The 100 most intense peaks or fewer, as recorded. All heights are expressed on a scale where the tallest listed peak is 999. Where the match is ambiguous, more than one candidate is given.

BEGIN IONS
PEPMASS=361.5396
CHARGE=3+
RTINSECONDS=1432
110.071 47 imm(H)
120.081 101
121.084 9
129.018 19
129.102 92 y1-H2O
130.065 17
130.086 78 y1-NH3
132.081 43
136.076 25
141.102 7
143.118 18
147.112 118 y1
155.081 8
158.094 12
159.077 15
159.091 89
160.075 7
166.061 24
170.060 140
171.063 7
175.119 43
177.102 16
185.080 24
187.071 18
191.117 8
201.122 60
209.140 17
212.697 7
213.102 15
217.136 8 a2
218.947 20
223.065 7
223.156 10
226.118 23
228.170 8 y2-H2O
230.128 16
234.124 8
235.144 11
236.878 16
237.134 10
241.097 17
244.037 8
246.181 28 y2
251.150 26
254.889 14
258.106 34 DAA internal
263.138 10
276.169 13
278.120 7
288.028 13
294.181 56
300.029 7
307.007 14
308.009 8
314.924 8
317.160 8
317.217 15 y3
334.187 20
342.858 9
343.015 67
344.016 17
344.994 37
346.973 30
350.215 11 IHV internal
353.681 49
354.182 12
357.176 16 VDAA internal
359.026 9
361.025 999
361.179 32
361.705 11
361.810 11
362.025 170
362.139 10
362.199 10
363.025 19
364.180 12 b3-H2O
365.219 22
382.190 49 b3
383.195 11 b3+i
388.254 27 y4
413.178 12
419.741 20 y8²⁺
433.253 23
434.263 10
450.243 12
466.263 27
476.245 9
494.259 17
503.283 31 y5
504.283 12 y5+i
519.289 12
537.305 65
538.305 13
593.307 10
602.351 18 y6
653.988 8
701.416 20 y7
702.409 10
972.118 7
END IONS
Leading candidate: MIHVVDAAVK (0.99)
Modifications: none
Theoretical neutral mass: 1081.5954 Da
Intensity explained: 19%
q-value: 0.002
Measured neutral mass: 1081.597 Da
Specificity: one end was not made by the enzyme
Order not shown by the fragments: M1-I2

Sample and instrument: Digestion enzyme: trypsin. Run on Q Exactive, fragmented with HCD.